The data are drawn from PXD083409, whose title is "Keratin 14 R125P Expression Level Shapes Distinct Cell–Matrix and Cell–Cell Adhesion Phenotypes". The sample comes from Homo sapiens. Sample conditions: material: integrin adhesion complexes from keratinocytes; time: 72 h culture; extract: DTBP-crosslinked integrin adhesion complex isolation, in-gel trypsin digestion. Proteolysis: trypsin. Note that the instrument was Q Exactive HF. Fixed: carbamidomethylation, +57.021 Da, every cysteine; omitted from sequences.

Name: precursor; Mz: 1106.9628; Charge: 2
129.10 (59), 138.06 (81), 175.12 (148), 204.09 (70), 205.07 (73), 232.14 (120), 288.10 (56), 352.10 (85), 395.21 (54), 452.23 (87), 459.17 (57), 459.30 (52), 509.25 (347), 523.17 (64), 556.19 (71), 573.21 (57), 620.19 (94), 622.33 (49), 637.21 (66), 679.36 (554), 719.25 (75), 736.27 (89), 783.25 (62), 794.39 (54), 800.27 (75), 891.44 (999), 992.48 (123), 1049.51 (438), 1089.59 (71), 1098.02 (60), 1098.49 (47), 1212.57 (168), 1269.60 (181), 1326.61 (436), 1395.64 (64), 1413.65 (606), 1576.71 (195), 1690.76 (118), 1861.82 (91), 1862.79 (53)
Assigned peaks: 175.12 y1 +R, 232.14 y2 +G, 452.23 y4 +GY, 509.25 y5 +G, 622.33 y6 +L, 679.36 y7 +G, 794.39 y8 +D, 891.44 y9 +P, 992.48 y10 +T, 1049.51 y11 +G, 1212.57 y12 +Y, 1269.60 y13 +G, 1326.61 y14 +G, 1413.65 y15 +S, 1576.71 y16 +Y, 1690.76 y17 +N, 1861.82 y19 +GN, 205.07 b2 +M(ox)G, 352.10 b3 +M(ox), 523.17 b5 +GN, 637.21 b6 +N, 800.27 b7 +Y, 1395.64 y15-H2O, 288.10 b3-CH4SO, 459.17 b5-CH4SO, 573.21 b6-CH4SO, 783.25 b7-NH3
Candidate: M(ox)GM(ox)GNNYSGGYGTPDGLGGYGR [almost certain, 99%]
Mods: oxidation on M1 and oxidation on M3 | Molecular formula: C91H133N27O34S2 | Theoretical neutral mass: 2211.8950 Da | Mass error: +7.3 ppm | Matched intensity: 86% | Species: Homo sapiens | Order not shown by the fragments: M1-G2, G4-N5, G19-Y20